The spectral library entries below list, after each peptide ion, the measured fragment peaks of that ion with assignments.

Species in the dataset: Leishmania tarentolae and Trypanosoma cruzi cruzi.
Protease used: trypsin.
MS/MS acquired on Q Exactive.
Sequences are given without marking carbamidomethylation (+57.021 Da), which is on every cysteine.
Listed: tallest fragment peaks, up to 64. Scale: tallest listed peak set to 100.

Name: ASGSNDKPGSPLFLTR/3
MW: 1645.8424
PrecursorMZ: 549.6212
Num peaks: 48
120.081 16 immonium F
129.102 44
131.081 36 a2+
140.319 6
141.066 10 b2-H2O+
142.970 6
145.060 11 int SG
159.076 21 b2+
175.119 13 y1+
178.054 6
183.149 22 int PL-CO
187.043 10
198.087 11 b3-H2O+
201.848 6
210.025 44
211.143 9 int PL
221.084 6
226.117 11
230.077 7 int ND
239.094 23
244.129 16 int DK
249.988 6
259.140 6 y2-NH3+
262.632 6
267.999 7
271.002 8
276.165 14 y2+
301.139 11
323.134 10
350.040 6
369.124 7
373.731 10 y6++
374.130 6 int GSND
382.603 6
386.018 13
389.249 16 y3+
410.167 7
536.319 61 y4+
649.406 26 y5+
673.364 8
745.394 20
746.456 29 y6+
779.907 7
788.408 10 y15++
788.902 12 y15++ M+1
891.517 8
923.206 7
987.560 100 y9+
Reliability: 99%

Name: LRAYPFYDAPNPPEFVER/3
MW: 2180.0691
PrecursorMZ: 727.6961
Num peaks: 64
167.019 14
167.081 10
169.015 9
175.119 9 y1+
184.108 10 int PN-CO
195.076 7
210.025 11
211.008 3
212.021 6
212.102 36 int PN
217.133 5 int PF-CO
245.128 3 int PF
279.096 13 int YD
301.177 6 b5++
304.160 3 y2+
309.156 2 int PNP
360.710 3
374.709 3 b6++
388.699 9 y6++
403.229 4 y3+
437.166 4
437.226 76 y7++
442.246 4
476.297 5 a4+
477.219 7
504.292 24 b4+
513.755 6 b8++
523.218 13 int PFYD
524.213 3
542.774 6 y9++
550.297 9 y4+
660.339 4
661.337 5
679.341 8 y5+
720.419 5 a6+
721.398 2
748.411 32 b6+
773.425 4
774.426 5
776.393 44 y6+
856.412 4 y7-NH3+
873.445 100 y7+
883.485 4 a7+
911.474 3 b7+
940.488 3
942.468 3
954.523 3
976.011 5
987.492 20 y8+
988.483 9
998.452 11
1026.505 87 b8+
1027.034 6
1028.498 4
1067.510 4 y9-NH3+
1069.541 7 a9+
1084.540 39 y9+
1097.541 56 b9+
1155.570 3 y10+
1211.624 3
1270.616 3
1280.642 4 a11+
1281.640 4 a11+ M+1
1308.636 17 b11+
Reliability: 99%